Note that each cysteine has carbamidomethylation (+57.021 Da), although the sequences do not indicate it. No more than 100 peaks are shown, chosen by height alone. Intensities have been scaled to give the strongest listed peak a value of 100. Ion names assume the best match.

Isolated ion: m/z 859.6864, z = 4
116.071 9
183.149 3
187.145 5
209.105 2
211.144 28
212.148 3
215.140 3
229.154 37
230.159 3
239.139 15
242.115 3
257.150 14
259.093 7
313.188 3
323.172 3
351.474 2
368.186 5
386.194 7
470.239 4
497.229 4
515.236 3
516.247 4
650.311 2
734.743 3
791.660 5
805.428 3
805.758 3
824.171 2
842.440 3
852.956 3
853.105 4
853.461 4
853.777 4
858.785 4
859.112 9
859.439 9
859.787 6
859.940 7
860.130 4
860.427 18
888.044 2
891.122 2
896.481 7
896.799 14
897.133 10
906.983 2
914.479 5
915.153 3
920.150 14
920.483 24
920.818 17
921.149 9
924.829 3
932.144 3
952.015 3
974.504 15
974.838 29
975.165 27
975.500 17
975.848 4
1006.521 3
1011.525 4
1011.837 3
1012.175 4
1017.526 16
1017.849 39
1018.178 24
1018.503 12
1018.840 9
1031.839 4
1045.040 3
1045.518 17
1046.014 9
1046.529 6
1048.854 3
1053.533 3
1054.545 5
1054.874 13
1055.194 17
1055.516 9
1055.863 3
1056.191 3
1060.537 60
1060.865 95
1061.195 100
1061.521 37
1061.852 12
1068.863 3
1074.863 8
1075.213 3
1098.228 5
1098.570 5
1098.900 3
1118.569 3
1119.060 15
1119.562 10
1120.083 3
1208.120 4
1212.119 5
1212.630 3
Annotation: 116.071 is a1, 229.154 is a2, 230.159 is a2+i, 239.139 is b2-H2O, 257.150 is b2, 368.186 is b3-H2O, 386.194 is b3, 497.229 is b4-H2O, 515.236 is b4, 734.743 is y18^3, 805.428 is b20^3, 805.758 is b20^3+i, 852.956 is y14^2, 853.461 is y14^2+i, 891.122 is b22^3, 896.481 is y22^3, 920.150 is y23^3, 920.483 is y23^3+i, 920.818 is y23^3+2i, 921.149 is y23^3+3i, 974.504 is y24^3, 974.838 is y24^3+i, 975.165 is y24^3+2i, 975.500 is y24^3+3i, 1017.526 is y25^3, 1060.537 is y26^3, 1060.865 is y26^3+i, 1061.195 is y26^3+2i, 1061.521 is y26^3+3i, 1098.228 is y27^3, 1098.570 is y27^3+i, 1098.900 is y27^3+2i
Candidate: [+42.0106]-TIEEYAICPDLRIDLSRLGRQEFDLENK (0.90)
Modifications: acetylation on the N-terminus
Formula: C149H239N41O50S
Monoisotopic mass: 3434.7140 Da
Mass error: +0.7 ppm
Explained intensity: 56%
Protein match: Phosphoglucomutase-like protein 5 (PGM5, Q15124)
Protein positions: 158-185
Organism: Homo sapiens
Order not shown by the fragments: I7-D10, L11-D14, L15-R20, Q21-E22, F23-K28

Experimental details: Sample from Homo sapiens. Digestion protease: trypsin. The fragmentation method was HCD.